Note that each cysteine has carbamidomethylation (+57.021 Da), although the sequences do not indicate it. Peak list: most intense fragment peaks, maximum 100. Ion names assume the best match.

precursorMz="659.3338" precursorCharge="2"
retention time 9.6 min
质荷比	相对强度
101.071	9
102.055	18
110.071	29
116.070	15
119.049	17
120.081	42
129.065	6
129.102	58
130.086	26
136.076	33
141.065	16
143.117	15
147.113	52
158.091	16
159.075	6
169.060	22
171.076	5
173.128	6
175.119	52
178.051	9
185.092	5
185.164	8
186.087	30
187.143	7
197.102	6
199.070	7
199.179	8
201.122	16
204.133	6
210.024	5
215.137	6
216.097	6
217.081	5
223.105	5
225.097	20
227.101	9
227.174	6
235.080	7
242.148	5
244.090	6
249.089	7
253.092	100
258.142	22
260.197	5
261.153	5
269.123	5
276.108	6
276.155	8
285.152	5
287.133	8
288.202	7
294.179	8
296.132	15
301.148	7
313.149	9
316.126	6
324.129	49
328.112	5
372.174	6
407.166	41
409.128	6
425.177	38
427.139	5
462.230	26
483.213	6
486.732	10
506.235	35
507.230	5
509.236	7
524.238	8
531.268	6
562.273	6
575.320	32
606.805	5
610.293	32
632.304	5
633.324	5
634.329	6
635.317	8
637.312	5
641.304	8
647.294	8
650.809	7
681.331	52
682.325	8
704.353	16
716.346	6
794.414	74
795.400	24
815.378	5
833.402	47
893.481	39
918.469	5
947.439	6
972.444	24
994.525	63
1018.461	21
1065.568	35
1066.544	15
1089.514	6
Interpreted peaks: y1 +R 175.119 | y6 610.293 | y7 +A 681.331 | y8 +I 794.414 | y9 +V 893.481 | y10 +T 994.525 | y11 +A 1065.568 | b2 +(+27.99)-SH 253.092 | b3 +A 324.129 | b4 +T 425.177 | b10(2+) 462.230 | y1-NH3 158.091 | b2-H2O 235.080 | b4-H2O 407.166 | b5-H2O 506.235 | a2 225.097 | a3 296.132 | precursor-NH3(2+) 650.809 | internal-TG-H2O 141.065 | internal-TG 159.075 | internal-TV-CO 173.128 | internal-TV 201.122 | internal-TGG 216.097 | internal-ATGG 287.133 | H immonium 110.071 | Y immonium 136.076
Top candidate: (+27.99)-SHATVIATGGYGR
Estimated probability: 0.85
Alternatives: n/a
PTMs: formylation on the N-terminus
Molecular formula: C56H88N18O19
Share of listed intensity explained: 49%
Bond coverage: 8 of 12
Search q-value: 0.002
Protein: Succinate dehydrogenase [ubiquinone] flavoprotein subunit, mitochondrial (sdhA, Q9U3X4)
Protein's organism: Dictyostelium discoideum

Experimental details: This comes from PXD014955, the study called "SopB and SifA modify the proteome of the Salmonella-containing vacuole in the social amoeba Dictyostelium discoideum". The study's record names Dictyostelium discoideum and Salmonella enterica subsp. enterica serovar Typhimurium str. 14028S. The study asks how the Salmonella Typhimurium effectors SopB and SifA remodel the Salmonella-containing vacuole in the amoeba Dictyostelium discoideum. Fractions enriched in the vacuoles were isolated from amoebae infected with wild-type, sopB or sifA bacteria and analysed by gel-fractionated shotgun proteomics. Conditions of this sample: fraction: gel slice 4. Protease used: trypsin. MS2 spectra: HCD, acquired on Q Exactive.